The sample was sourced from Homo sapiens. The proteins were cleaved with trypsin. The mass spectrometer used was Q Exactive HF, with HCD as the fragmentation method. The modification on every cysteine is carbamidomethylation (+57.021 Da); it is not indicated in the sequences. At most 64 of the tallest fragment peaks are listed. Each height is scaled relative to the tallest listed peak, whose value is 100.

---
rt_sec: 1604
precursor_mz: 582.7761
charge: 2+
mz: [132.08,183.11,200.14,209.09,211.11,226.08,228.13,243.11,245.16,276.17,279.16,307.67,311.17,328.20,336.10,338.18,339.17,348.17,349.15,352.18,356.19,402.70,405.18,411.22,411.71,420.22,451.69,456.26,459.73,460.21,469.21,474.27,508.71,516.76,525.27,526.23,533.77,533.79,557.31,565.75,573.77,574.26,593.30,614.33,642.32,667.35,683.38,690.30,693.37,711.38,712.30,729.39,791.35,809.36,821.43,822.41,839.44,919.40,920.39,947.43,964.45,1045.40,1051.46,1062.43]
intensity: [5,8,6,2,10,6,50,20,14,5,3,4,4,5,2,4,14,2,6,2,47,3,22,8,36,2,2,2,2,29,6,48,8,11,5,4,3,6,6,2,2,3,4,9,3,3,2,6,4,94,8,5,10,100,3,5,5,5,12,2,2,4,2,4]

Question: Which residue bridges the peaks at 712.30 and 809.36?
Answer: The distance between the peaks is 97.06, which fits the residue mass of proline (P), 97.05.

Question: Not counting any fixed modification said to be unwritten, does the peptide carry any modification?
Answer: Yes. What should be reported: phosphorylation on T6.

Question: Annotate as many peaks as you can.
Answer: 809.36 is y7, 711.38 is y7-H3PO4, 228.13 is b2, 474.27 is y4, 356.19 is b3, 460.21 is y8-H2O^2, 405.18 is y7^2, 243.11 is internal NQ, 339.17 is b3-NH3, 920.39 is y8-NH3, 791.35 is y7-H2O, 211.11 is b2-NH3, 614.33 is y6-H3PO4, 712.30 is y6, 533.79 is p-H3PO4^2, 200.14 is a2, 557.31 is y5-H3PO4, 469.21 is y8^2, 690.30 is internal PGT(ph)PTR, 276.17 is y2, 839.44 is y8-H3PO4, 919.40 is y8-H2O, 328.20 is a3, 593.30 is b6-H3PO4, 338.18 is b3-H2O, 526.23 is y9^2, 307.67 is y6-H3PO4^2, 574.26 is p-NH3^2, 279.16 is y5-H3PO4^2, 336.10 is internal PGT(ph), 456.26 is y4-H2O, 1051.46 is y9, 420.22 is y8-H3PO4^2, 573.77 is p-H2O^2

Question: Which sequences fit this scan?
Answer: LNQPGT(ph)PTRT - 0.99

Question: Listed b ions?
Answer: b2 and b3.